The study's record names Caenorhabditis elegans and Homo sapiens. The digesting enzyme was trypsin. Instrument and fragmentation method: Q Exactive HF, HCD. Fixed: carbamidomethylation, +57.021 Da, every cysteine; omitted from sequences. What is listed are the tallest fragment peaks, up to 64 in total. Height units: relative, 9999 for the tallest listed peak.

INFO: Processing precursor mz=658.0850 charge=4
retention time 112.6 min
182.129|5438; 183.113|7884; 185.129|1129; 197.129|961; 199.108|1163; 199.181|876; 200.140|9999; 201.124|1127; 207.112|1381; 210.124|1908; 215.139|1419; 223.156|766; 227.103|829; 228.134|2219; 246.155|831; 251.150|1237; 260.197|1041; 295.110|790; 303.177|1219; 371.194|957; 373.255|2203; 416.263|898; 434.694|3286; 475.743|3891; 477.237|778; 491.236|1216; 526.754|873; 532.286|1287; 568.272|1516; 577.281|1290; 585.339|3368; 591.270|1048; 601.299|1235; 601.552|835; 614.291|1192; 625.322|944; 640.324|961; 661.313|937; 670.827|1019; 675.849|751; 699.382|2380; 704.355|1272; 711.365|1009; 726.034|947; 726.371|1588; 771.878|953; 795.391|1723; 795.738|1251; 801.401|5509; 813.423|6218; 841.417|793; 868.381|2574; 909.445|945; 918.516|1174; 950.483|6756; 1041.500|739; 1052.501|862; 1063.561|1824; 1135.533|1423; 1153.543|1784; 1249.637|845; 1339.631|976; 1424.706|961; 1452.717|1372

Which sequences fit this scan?
QVPEGREPSDLATWIHNNPDVVR
Probability: 0.99
Other contenders: nothing close

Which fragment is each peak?
y3: 373.255
y5: 585.339
y6: 699.382
y7: 813.423
y8: 950.483
y8(2+): 475.743
y9: 1063.561
y9(2+): 532.286
y10: 1249.637
y10(2+): 625.322
y11(2+): 675.849
y12(2+): 711.365
y19(3+): 726.034
y21(3+): 801.401
y21(4+): 601.299
b2: 228.134
b12(2+): 640.324
b2-H2O: 210.124
a2: 200.140
int. LA: 185.129
int. VP: 197.129
int. PE-CO: 199.108
int. IH-CO: 223.156
int. PE: 227.103
int. IH: 251.150
y21(4+) iso1: 601.552
y19(3+) iso1: 726.371